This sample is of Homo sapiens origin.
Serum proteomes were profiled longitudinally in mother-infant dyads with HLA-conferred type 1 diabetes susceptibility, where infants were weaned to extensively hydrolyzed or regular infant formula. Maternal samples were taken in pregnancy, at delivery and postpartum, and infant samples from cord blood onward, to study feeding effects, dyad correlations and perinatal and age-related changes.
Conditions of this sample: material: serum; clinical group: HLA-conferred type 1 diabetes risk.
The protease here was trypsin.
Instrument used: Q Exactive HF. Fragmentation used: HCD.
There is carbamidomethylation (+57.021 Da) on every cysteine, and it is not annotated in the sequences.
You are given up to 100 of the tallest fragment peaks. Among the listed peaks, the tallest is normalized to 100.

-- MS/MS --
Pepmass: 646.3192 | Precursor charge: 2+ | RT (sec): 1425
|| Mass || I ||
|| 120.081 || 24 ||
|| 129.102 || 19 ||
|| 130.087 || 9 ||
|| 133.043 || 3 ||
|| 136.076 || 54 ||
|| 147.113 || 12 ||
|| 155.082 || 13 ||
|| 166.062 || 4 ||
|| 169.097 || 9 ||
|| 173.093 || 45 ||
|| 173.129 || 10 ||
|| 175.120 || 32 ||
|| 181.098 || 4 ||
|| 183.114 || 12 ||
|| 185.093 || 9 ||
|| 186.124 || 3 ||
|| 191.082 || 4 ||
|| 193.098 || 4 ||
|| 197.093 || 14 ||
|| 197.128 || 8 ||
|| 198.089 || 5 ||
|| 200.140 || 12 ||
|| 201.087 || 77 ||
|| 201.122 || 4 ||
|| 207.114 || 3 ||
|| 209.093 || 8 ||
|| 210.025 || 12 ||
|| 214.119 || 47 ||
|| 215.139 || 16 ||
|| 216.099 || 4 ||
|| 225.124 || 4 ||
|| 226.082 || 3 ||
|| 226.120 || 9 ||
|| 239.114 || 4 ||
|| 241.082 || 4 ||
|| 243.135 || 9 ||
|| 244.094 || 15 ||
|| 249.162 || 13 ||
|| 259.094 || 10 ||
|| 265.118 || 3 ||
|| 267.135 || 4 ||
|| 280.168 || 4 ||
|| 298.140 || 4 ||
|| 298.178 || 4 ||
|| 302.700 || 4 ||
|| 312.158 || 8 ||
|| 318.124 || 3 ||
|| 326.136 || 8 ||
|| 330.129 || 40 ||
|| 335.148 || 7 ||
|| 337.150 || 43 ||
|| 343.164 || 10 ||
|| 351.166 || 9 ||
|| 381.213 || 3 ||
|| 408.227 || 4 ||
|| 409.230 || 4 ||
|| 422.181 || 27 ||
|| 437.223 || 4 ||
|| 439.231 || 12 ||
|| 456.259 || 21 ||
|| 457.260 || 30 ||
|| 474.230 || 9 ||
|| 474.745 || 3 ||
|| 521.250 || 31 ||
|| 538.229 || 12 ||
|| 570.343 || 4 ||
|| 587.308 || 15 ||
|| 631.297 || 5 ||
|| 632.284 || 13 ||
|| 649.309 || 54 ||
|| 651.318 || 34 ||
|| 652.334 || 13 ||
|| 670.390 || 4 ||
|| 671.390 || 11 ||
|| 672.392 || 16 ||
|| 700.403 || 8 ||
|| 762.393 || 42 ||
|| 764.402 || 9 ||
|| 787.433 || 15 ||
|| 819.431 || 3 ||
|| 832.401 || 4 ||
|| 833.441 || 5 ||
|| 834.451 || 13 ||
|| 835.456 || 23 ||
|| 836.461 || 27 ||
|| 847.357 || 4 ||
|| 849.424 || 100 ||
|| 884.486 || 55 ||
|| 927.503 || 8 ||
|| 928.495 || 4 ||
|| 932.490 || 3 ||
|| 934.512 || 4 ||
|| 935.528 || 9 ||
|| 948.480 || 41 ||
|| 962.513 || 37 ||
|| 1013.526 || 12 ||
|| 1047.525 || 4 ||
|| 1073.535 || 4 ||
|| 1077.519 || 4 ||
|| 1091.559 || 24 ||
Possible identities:
#1 AEELSIQVSCR (confidence 99%)
Modified residues: only the fixed ones | Elemental formula: C52H90N16O20S | Mass error: +0.0 ppm | Matched intensity: 37% | Backbone bonds with an ion: 9 of 10 | Stretches of unproven order: A1-E2
Fragment annotation:
mz,ion
133.043,immonium C(cam)
173.093,a2
175.120,y1
201.087,b2
318.124,y2-NH3
330.129,b3
335.148,y2
422.181,y3
521.250,y4
631.297,y5-H2O
632.284,y5-NH3
649.309,y5
762.393,y6
832.401,y7-NH3
849.424,y7
962.513,y8
1073.535,y9-H2O
1091.559,y9